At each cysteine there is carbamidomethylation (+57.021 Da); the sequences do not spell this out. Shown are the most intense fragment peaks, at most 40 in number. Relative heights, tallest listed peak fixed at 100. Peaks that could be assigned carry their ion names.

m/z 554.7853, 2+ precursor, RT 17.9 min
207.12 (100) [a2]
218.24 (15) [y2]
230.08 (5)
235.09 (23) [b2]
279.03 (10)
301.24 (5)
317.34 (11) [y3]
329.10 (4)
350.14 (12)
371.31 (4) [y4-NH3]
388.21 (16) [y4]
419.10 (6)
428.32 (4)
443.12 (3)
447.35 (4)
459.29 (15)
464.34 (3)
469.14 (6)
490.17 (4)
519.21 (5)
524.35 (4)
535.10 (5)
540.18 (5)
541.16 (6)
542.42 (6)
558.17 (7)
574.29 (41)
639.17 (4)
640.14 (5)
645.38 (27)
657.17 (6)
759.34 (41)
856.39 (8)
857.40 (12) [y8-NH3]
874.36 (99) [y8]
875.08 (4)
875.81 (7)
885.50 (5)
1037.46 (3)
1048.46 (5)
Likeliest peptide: SM[Oxidation]AVRCAVAK
Estimated probability: 0.85
Modified residues: oxidation on M2
Share of listed intensity explained: 50%
Bond coverage: 4 of 9
Organism: Homo sapiens
Precursor neutral mass: 1107.556 Da

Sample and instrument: Sample organism: Homo sapiens. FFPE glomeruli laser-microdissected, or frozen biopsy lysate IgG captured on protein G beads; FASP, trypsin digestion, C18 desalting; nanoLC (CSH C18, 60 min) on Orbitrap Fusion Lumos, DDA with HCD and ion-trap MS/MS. The peptides result from digestion with trypsin. The experiment used Orbitrap Fusion Lumos as its mass spectrometer. Low-resolution MS/MS; allow 0.5 m/z on fragment masses.